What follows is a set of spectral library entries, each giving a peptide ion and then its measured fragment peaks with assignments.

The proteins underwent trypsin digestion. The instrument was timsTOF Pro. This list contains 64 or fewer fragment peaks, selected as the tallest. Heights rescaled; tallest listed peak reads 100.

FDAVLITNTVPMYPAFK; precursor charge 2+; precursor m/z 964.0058
263.101 3 b(2)
284.196 2 internal AVL
286.138 2 internal DAV
334.137 20 b(3)
376.183 4
387.199 2
399.222 6 internal DAVL
405.211 15 a(4)
416.197 2
433.205 20 b(4)
447.222 7
462.270 37 y(4)
511.285 2
512.307 7
518.295 12 a(5)
528.280 4 b(5)-H2O
534.259 3
542.322 2
543.315 2
546.290 51 b(5)
560.250 2 internal PMYPA
560.307 8
588.338 2
595.347 3
614.357 5
625.334 9 y(5)
629.325 3
631.380 9 a(6)
641.367 2 b(6)-H2O
647.335 7
659.376 36 b(6)
661.351 2
707.317 3 internal PMYPAF
723.439 2
742.413 5 b(7)-H2O
743.372 2
747.904 2 y(13)^2
757.379 2
760.421 15 b(7)
761.376 2
853.425 100 y(7)
856.454 3 b(8)-H2O
874.462 6 b(8)
952.492 22 y(8)
957.493 9 b(9)-H2O
975.513 9 b(9)
1031.551 2
1039.554 4
1053.541 16 y(9)
1056.569 19 b(10)-H2O
1074.580 12 b(10)
1151.589 2
1167.584 24 y(10)
1251.604 6 y(11)-NH3
1268.630 42 y(11)
1381.716 17 y(12)
1465.733 2 b(13)
1477.782 6 y(13)-NH3
1494.804 9 y(13)
1593.873 4 y(14)
1647.886 2 y(15)-NH3
1890.968 2
1908.972 18
1928.000 23
Estimated confidence: secure

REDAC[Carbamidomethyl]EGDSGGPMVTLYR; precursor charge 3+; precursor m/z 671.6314
170.075 6
300.094 5
338.181 7 y(2)
380.202 6
401.176 19 b(3)
410.129 8
413.181 4
451.265 8 y(3)
452.270 10
462.135 5
462.203 5
468.752 9 y(8)^2
472.215 23 b(4)
484.218 6
484.685 5
501.685 7 b(9)-H2O^2
507.689 11
515.130 5
530.694 5
531.273 5
539.696 5
541.233 13
541.708 4
552.312 77 y(4)
558.710 5 b(11)-H2O^2
559.201 5 b(11)-NH3^2
588.877 6
594.240 5
604.248 8 a(5)
632.245 30 b(5)
634.247 7
635.927 7
639.956 6
644.250 5
648.758 4
651.380 71 y(5)
655.624 5
659.623 6
665.620 12 precursor-H2O^3
720.307 5
723.315 5
734.291 5
761.285 21 b(6)
773.308 5 b(15)-NH3^2
782.423 67 y(6)
784.416 10
818.309 28 b(7)
879.475 100 y(7)
879.906 7
913.451 4
915.310 12 b(8)-H2O
933.333 62 b(8)
936.487 11 y(8)
936.514 6
937.494 17
993.515 49 y(9)
1020.365 5 b(9)
1049.399 10 a(10)
1059.379 6 b(10)-H2O
1077.379 11 b(10)
1080.551 19 y(10)
1134.409 47 b(11)
1195.569 6 y(11)
1252.591 5 y(12)
Estimated confidence: secure